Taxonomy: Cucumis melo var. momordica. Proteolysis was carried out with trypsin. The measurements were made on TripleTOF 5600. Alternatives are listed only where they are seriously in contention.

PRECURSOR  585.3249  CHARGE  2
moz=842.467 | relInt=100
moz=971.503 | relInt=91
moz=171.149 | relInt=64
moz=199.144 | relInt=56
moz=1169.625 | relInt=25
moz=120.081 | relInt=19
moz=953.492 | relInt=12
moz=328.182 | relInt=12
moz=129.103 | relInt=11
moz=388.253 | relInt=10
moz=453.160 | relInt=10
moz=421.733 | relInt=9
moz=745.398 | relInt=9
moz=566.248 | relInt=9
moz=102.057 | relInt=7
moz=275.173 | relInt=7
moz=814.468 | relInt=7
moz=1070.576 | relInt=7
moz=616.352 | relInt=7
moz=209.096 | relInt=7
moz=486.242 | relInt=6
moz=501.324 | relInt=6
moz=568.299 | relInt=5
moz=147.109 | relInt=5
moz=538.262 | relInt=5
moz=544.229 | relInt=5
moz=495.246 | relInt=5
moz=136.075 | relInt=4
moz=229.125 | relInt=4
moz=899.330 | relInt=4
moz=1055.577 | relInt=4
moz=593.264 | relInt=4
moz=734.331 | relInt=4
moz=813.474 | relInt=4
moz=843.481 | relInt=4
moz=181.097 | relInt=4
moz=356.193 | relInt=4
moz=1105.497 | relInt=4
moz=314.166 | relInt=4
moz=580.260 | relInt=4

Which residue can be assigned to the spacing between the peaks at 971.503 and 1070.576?
A difference of 99.073 is observed; it matches valine (V), residue mass 99.068.

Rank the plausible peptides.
{"VVEPEDIIQK": 0.99}

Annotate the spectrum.
y(1)-H2O	129.103
a(2)	171.149
b(2)	199.144
y(2)	275.173
b(3)	328.182
y(3)	388.253
y(7)++	421.733
int. PEDII	568.299
y(6)	745.398
y(7)	842.467
y(8)-H2O	953.492
y(8)	971.503
y(9)	1070.576

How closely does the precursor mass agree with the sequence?
Referenced to the computed m/z of 585.3243, the error is +1.1 ppm.